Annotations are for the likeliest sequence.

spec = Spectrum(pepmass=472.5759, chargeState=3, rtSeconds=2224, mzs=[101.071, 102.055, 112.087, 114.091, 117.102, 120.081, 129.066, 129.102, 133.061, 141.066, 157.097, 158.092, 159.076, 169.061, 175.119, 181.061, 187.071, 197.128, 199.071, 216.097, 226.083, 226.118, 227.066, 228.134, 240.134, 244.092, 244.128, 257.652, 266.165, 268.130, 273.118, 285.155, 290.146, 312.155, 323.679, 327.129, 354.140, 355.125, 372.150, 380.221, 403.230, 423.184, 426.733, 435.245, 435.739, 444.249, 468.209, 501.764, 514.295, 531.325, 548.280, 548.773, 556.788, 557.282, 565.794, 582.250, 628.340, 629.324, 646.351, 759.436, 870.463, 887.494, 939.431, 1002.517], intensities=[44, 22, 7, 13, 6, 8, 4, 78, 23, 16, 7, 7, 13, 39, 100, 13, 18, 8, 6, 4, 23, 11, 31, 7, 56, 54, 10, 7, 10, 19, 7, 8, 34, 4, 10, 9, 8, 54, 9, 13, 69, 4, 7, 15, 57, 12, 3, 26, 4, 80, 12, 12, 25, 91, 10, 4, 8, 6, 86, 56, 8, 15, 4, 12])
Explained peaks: 175.119 y1 +R, 290.146 y2 +D, 403.230 y3 +L, 531.325 y4 +K, 266.165 y4++, 646.351 y5 +D, 323.679 y5++, 759.436 y6 +L, 380.221 y6++, 887.494 y7 +Q, 444.249 y7++, 1002.517 y8 +D, 501.764 y8++, 565.794 y9++ +Q, 187.071 b2 +EG, 158.092 y1-NH3, 273.118 y2-NH3, 514.295 y4-NH3, 257.652 y4-NH3++, 628.340 y5-H2O, 629.324 y5-NH3, 870.463 y7-NH3, 435.245 y7-H2O++, 435.739 y7-NH3++, 556.788 y9-H2O++, 557.282 y9-NH3++, 169.061 b2-H2O, 268.130 b3-H2O, 102.055 a1, 159.076 a2, 129.102 internal GV-CO, 157.097 internal GV, 216.097 internal QD-CO, 228.134 internal VQ, 244.092 internal QD, 244.128 internal DK, 285.155 internal GVQ, 372.150 internal QDQ, 101.071 immonium Q, 112.087 immonium R-NH3
Leading candidate: EGVQDQLDKLDR (prob. 99%)
Chemical formula: C58H98N18O23
Monoisotopic mass: 1414.7052 Da
Mass error: +0.5 ppm
Matched intensity: 76%
Bond coverage: 10 of 11
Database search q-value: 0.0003
Protein match: AAA+ ATPase domain-containing protein (PHATRDRAFT_42728, B7FPB9)
Location: 214-225
Precursor neutral mass: 1414.706 Da

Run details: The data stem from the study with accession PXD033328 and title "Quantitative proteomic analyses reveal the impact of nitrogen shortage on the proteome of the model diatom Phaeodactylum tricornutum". This sample is of Phaeodactylum tricornutum origin. Recorded for this sample: strain: Pt1 CCMP2561; material: cells; time: 7 days. The enzyme used for digestion was trypsin. Fragment spectra were generated by HCD and measured on Q Exactive HF.